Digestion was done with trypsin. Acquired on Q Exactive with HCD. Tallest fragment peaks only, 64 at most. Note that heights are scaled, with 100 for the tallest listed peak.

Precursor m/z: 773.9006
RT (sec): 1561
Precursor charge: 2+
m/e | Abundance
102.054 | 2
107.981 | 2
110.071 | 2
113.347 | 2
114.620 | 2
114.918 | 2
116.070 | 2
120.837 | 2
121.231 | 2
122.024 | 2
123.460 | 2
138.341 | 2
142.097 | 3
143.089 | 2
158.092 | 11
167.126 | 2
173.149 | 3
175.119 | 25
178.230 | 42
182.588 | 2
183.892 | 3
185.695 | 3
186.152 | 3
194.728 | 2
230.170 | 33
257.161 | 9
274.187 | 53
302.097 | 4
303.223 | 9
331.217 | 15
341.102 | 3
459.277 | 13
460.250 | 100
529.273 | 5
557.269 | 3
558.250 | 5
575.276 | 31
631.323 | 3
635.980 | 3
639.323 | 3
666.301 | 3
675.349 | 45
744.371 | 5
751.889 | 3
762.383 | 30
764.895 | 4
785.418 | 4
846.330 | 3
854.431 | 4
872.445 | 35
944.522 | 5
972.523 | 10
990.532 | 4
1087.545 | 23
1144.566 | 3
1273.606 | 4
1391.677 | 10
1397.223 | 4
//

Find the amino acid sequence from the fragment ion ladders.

The precursor at m/z 773.9006 with charge 2+ has a neutral mass of 1545.787 Da.

y ions: C-terminus first, starting mass water plus a proton (19.018):
y1 175.119: +156.101 = R
y2 274.187: +99.068 = V
y? 460.250: +186.063 = a gap that may be W, or A + D, or E + G (this step gives no order)
y? 575.276: +115.026 = perhaps D
y? 785.418: +210.142 = a gap that may be L/I + P (this step gives no order)
y? 872.445: +87.027 = S
MH+ minus the last y ion: 674.35 = an open gap

The b series goes from the N-terminus, and its starting value is a proton (1.007):
b1 331.217: +330.210 = T with the terminal +229.16
b2 459.277: +128.060 = Q
b4 675.349: +216.072 = a gap that may be D + T, or E + S (this step gives no order)
b5 762.383: +87.034 = S
b7 972.523: +210.140 = a gap that may be L/I + P (this step gives no order)
b8 1087.545: +115.022 = perhaps D
b9 1144.566: +57.021 = G
b10 1273.606: +129.040 = E
Subtracting water and the last b ion from MH+: 255.18 = a gap that may be R + V (this step gives no order)

The steps fix (tmt)-TQ<gap 216.072>S<gap 210.140><gap 115.022>GEVR, where a mass stands for residues that they leave open.

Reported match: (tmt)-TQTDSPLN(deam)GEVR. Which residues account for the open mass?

216.072 = TD (calculated 216.075)
210.140 = PL (calculated 210.137)
115.022 = N(deam) (calculated 115.027)
Total: 1545.784 Da calculated, 1545.787 Da from the precursor.

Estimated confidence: 0.99
Fragment annotation: imm. E = 102.054 | y1-NH3 = 158.092 | y1 = 175.119 | cleaved tag = 230.170 | y2-NH3 = 257.161 | y2 = 274.187 | internal-N(deam)GE = 302.097 | a1 = 303.223 | b1 = 331.217 | b2 = 459.277 | y4 = 460.250 | y5-H2O = 557.269 | y5-NH3 = 558.250 | y5 = 575.276 | b4 = 675.349 | b5-H2O = 744.371 | b5 = 762.383 | precursor-H2O(2+) = 764.895 | y7 = 785.418 | y8-H2O = 854.431 | y8 = 872.445 | a7 = 944.522 | b7 = 972.523 | b8 = 1087.545 | b9 = 1144.566 | b10 = 1273.606